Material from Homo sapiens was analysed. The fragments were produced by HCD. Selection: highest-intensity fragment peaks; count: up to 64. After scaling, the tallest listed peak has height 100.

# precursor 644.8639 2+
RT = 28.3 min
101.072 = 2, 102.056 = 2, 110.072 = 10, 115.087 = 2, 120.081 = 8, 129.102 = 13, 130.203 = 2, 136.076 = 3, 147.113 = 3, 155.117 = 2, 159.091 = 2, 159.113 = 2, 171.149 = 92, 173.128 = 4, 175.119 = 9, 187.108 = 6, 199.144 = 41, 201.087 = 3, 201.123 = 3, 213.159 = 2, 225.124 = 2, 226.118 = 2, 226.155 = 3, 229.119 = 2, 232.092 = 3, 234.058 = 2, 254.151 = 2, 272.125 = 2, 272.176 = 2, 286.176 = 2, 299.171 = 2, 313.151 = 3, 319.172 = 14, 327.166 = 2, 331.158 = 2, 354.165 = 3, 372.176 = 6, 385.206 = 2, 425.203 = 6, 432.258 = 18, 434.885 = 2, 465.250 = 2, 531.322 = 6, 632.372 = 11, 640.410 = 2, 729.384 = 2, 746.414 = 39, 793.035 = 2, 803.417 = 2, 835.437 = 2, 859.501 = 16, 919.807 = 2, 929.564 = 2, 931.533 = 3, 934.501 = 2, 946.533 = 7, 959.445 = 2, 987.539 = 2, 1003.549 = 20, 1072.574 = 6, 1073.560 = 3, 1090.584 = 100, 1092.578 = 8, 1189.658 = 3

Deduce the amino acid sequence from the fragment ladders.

In neutral form, the 2+ precursor at m/z 644.8639 has a mass of 1287.713 Da.

From the C-terminus, the y series, with water plus one proton (19.018) as its origin:
y1 175.119: +156.101 = R
y3 319.172: +144.053 = perhaps G + S (order unknown)
y4 432.258: +113.086 = L/I
y5 531.322: +99.064 = V
y6 632.372: +101.050 = T
y7 746.414: +114.042 = N
y8 859.501: +113.087 = L/I
y9 946.533: +87.032 = S
y10 1003.549: +57.016 = G
y11 1090.584: +87.035 = S
y12 1189.658: +99.074 = V
Last y ion to whole peptide (MH+): 99.06 = V

The b ladder begins at 1.007 (a proton) and is read from the N-terminus:
b2 199.144: +198.137 = a mass that would fit V + V
b3 286.176: +87.032 = S

Result: VVSGSLNTVL[144.053 Da]R, incomplete where a mass is shown. L stands for leucine or isoleucine, which have the same mass.

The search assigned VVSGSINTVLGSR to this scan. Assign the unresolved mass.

Gap 144.053 -> GS (144.053)
Calculated mass 1287.715 Da; observed 1287.713 Da.

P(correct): 99%
Identified fragments: 1090.584 [y11] | 171.149 [a2] | 199.144 [b2] | 746.414 [y7] | 1003.549 [y10] | 432.258 [y4] | 859.501 [y8] | 319.172 [y3] | 632.372 [y6] | 175.119 [y1] | 946.533 [y9] | 531.322 [y5] | 1072.574 [y11-H2O] | 187.108 [int. VS] | 173.128 [int. SI-CO] | 1189.658 [y12] | 1073.560 [y11-NH3] | 232.092 [int. SGS] | 201.123 [int. SI] | 286.176 [b3] | 213.159 [int. VL] | 331.158 [int. VSGS] | 465.250 [y9-NH3^2] | 729.384 [y7-NH3] | 159.113 [int. VS-CO]